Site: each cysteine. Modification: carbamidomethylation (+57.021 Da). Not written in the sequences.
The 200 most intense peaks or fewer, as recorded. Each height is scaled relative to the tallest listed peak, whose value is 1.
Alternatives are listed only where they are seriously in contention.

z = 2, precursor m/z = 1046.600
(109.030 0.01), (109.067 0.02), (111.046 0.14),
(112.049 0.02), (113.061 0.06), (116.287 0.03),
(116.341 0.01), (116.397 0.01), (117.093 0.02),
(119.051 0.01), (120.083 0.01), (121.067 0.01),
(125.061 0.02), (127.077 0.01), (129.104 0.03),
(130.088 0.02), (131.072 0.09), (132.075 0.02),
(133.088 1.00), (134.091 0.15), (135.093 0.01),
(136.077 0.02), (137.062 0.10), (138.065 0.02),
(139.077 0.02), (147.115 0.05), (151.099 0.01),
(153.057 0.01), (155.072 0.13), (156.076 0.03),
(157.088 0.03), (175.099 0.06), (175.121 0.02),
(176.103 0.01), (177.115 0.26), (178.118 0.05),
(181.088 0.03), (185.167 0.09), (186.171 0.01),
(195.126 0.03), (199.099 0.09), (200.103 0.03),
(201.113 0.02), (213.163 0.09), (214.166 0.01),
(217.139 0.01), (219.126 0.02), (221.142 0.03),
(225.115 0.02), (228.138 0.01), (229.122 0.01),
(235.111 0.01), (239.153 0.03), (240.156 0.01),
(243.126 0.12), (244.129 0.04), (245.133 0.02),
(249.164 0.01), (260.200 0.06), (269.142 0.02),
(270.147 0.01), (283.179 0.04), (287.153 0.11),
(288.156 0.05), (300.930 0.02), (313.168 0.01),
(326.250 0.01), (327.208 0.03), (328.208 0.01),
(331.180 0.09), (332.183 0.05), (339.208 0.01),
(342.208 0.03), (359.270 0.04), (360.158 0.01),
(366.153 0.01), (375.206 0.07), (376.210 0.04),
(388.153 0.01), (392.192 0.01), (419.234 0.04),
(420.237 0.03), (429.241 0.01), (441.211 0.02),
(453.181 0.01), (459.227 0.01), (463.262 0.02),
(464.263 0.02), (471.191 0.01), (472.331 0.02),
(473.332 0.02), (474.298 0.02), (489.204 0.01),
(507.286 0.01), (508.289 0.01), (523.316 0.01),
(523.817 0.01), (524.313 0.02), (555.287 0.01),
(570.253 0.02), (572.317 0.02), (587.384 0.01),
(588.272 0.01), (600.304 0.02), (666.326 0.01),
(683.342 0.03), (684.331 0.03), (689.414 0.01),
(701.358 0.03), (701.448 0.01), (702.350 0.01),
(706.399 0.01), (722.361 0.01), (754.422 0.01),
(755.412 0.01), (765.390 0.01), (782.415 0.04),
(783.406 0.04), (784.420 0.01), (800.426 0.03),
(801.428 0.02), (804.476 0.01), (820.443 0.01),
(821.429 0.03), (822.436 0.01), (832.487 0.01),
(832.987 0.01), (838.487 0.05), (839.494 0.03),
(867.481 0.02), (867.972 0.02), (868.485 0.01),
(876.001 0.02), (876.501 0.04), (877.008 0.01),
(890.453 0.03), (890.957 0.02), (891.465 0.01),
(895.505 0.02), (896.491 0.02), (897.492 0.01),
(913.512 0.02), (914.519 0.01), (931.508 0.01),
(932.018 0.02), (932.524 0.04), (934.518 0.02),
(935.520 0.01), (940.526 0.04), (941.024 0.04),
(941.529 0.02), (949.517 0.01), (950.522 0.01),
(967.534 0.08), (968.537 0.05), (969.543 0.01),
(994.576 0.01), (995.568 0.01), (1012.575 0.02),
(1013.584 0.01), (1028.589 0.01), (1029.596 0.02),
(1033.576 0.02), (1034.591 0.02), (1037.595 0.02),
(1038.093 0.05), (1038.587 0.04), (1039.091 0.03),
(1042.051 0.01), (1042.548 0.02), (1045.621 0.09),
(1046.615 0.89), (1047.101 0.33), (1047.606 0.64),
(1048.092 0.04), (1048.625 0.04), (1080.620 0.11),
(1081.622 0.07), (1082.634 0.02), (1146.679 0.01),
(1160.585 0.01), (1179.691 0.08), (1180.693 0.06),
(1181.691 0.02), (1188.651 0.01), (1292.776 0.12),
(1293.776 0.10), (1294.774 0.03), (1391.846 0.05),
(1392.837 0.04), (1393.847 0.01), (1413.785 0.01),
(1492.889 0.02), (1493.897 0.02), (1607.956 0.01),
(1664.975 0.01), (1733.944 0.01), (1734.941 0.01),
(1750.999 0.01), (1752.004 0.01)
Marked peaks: {"147.115": "y1", "260.200": "y2", "359.270": "y3", "474.298": "y4", "587.384": "y5", "838.487": "y7", "967.534": "y8", "1080.620": "y9", "1179.691": "y10", "1292.776": "y11", "1391.846": "y12", "1492.889": "y13", "832.487": "y15(2+)", "1750.999": "y16", "876.001": "y16(2+)", "940.526": "y17(2+)", "213.163": "b2", "342.208": "b3", "429.241": "b4", "600.304": "b6", "701.358": "b7", "800.426": "b8", "913.512": "b9", "1012.575": "b10", "1733.944": "b16", "129.104": "y1-H2O", "130.088": "y1-NH3", "949.517": "y8-H2O", "867.481": "y16-NH3(2+)", "932.018": "y17-NH3(2+)", "683.342": "b7-H2O", "684.331": "b7-NH3", "782.415": "b8-H2O", "783.406": "b8-NH3", "895.505": "b9-H2O", "896.491": "b9-NH3", "994.576": "b10-H2O", "185.167": "a2", "1037.595": "prec-H2O(2+)", "1038.093": "prec-NH3(2+)", "326.250": "int. LVI", "360.158": "int. SGNT", "388.153": "int. ESGN", "186.171": "a2 13C", "214.166": "b2 13C", "801.428": "b8 13C", "832.987": "y15(2+) 13C", "839.494": "y7 13C", "876.501": "y16(2+) 13C", "877.008": "y16(2+) 13C2", "897.492": "b9-NH3 13C", "914.519": "b9 13C", "932.524": "y17-NH3(2+) 13C", "941.024": "y17(2+) 13C", "941.529": "y17(2+) 13C2", "950.522": "y8-H2O 13C", "968.537": "y8 13C", "969.543": "y8 13C2", "1013.584": "b10 13C", "1038.587": "prec-NH3(2+) 13C", "1039.091": "prec-NH3(2+) 13C2", "1081.622": "y9 13C", "1082.634": "y9 13C2", "1180.693": "y10 13C", "1181.691": "y10 13C2", "1293.776": "y11 13C", "1294.774": "y11 13C2", "1392.837": "y12 13C", "1393.847": "y12 13C2", "1493.897": "y13 13C", "1734.941": "b16 13C", "1752.004": "y16 13C"}
Proposed peptides:
  LVESGNTVLVIEHNLDVIK [high]
Modifications: none
Calculated monoisotopic mass: 2091.1576 Da
Intensity explained: 26%
Protein's organism: Carnobacterium divergens
Precursor neutral mass: 2091.185 Da
Residues the ladder does not order: L1-V2, G5-N6, H13-N14

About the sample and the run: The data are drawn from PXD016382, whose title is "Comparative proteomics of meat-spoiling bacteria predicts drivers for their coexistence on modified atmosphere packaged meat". Sample details: material: bacterial cells; medium: meat simulation medium; time: exponential growth phase. Digestion was done with trypsin. The spectra come from Q Exactive HF-X, and fragmentation was by HCD.